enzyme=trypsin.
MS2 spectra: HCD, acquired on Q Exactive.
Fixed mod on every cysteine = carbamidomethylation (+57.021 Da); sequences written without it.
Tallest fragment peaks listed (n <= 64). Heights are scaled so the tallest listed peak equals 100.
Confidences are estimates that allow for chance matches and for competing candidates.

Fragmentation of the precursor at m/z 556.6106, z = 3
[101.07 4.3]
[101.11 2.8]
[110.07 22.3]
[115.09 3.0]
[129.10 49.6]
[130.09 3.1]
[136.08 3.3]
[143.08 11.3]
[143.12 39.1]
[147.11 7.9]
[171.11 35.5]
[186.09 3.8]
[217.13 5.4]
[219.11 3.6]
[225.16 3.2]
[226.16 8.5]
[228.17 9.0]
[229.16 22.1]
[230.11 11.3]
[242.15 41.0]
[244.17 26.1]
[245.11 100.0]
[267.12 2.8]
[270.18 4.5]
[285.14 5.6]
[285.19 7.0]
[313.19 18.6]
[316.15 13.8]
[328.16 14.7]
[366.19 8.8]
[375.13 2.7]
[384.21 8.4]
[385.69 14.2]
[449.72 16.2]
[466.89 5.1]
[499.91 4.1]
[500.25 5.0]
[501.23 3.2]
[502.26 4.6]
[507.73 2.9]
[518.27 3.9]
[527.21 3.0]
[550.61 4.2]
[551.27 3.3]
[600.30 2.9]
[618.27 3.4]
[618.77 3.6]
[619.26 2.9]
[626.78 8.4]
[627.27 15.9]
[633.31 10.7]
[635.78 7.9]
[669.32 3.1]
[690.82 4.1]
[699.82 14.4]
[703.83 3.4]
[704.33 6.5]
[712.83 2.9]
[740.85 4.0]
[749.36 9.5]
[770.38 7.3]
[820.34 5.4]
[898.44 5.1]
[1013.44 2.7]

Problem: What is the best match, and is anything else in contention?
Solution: {"AVVKQEN(+0.98)GAHMNGSPK": 0.95}

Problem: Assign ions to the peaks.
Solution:
| m/z | ion |
|---|---|
| 129.10 | y_1-H2O |
| 143.12 | a_2 |
| 171.11 | b_2 |
| 244.17 | y_2 |
| 110.07 | Imm-H |
| 313.19 | y_3-H2O |
| 449.72 | y_9^2 |
| 627.27 | y_12-NH3^2 |
| 699.82 | y_13^2 |
| 385.69 | y_7^2 |
| 633.31 | y_6 |
| 749.36 | y_14^2 |
| 228.17 | internal VK |
| 226.16 | y_2-H2O |
| 626.78 | y_12-H2O^2 |
| 147.11 | y_1 |
| 635.78 | y_12^2 |
| 704.33 | b_14-NH3^2 |
| 466.89 | y_13^3 |
| 898.44 | y_9 |
| 500.25 | y_14^3 M+1 |
| 502.26 | y_5 |
| 270.18 | b_3 |
| 101.07 | Imm-Q |
| 550.61 | p-H2O^3 |
| 499.91 | y_14^3 |
| 690.82 | y_13-H2O^2 |
| 740.85 | y_14-NH3^2 |
| 518.27 | b_10^2 |
| 703.83 | b_14-H2O^2 |
| 501.23 | internal KQEN(+0.98) |
| 669.32 | b_13^2 |
| 130.09 | y_1-NH3 |
| 712.83 | b_14^2 |
| 101.11 | Imm-K |
| 1013.44 | y_10 |